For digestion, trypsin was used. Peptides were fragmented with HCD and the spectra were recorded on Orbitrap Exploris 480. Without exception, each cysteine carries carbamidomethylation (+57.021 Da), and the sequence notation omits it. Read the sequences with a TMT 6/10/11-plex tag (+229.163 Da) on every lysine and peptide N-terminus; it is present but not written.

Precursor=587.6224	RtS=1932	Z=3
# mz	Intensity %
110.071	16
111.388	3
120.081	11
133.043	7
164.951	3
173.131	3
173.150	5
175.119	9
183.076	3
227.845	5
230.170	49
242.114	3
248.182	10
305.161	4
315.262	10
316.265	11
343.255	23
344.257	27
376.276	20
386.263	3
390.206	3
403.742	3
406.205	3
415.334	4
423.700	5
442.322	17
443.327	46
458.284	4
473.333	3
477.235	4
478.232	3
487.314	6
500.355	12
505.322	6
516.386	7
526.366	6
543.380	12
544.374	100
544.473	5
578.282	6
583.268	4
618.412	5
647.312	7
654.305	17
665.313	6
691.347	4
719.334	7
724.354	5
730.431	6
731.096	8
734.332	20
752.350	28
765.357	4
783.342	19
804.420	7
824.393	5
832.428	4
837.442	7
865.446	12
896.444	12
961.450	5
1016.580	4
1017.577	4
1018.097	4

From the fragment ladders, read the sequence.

With a charge of 3+, the precursor at m/z 587.6224 amounts to 1759.845 Da as a neutral molecule.

y series, read from the C-terminus, starting from water plus a proton (19.018):
y1 175.119: +156.101 = R
y 583.268: +408.149 = an unresolved gap
y 654.305: +71.037 = A
y 783.342: +129.037 = E
y 896.444: +113.102 = L/I
From the end of the y ladder to the whole peptide (MH+): 864.41 = an unresolved gap

From the N-terminus, the b series, with one proton (1.007) as its origin:
b1 390.206: +389.199 = C(+57.02) with the terminal +229.16
b2 477.235: +87.029 = S
b3 578.282: +101.047 = T
b4 665.313: +87.031 = S
b5 752.350: +87.037 = S
b6 865.446: +113.096 = L/I

Sequence with mass gaps: CSTSSLLEA(408.149 Da)R. L is written for L/I.

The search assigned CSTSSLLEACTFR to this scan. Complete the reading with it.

C(cam)TF accounts for the 408.149 gap (calc. 408.147).
The whole peptide comes to 1759.844 Da, against 1759.845 measured.

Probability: 0.99
Assigned peaks:
175.119 → y1
583.268 → y4
654.305 → y5
783.342 → y6
896.444 → y7
390.206 → b1
477.235 → b2
578.282 → b3
665.313 → b4
752.350 → b5
865.446 → b6
305.161 → y2-17
406.205 → y3-17
647.312 → b4-18
734.332 → b5-18
724.354 → a5
837.442 → a6
120.081 → immonium F
133.043 → immonium C(cam)
230.170 → whole tag